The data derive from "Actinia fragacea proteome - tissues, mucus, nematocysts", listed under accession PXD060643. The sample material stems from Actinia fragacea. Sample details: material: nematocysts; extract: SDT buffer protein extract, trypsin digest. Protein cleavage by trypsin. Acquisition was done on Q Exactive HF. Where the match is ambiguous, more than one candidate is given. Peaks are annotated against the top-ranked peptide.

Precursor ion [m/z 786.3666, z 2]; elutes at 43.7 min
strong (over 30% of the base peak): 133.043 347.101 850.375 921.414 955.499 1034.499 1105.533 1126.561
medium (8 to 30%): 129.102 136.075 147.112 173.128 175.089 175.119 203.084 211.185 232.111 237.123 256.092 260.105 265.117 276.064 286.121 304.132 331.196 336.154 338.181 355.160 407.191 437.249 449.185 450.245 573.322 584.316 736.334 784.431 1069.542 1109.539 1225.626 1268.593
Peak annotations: 175.119 = y1 +R; 338.181 = y2 +Y; 437.249 = y3 +V; 584.316 = y4 +F; 784.431 = y6 +TV; 955.499 = y8 +GN; 1069.542 = y9 +N; 1126.561 = y10 +G; 1225.626 = y11 +V; 347.101 = b3 +ADC[Carbamidomethyl]; 1109.539 = y10-NH3; 232.111 = internal C[Carbamidomethyl]V-CO; 260.105 = internal C[Carbamidomethyl]V; 276.064 = internal DC[Carbamidomethyl]; 133.043 = C(cam) immonium; 136.075 = Y immonium
Call: ADC[Carbamidomethyl]VGNGNTVFVYR (secure)
Error: -0.7 ppm
Intensity explained: 49%
Protein: Uncharacterized protein LOC116308508 (LOC116308508, A0A6P8JEH2)
Precursor neutral mass: 1570.719 Da
Stretches of unproven order: A1-C3, G7-N8, T9-V10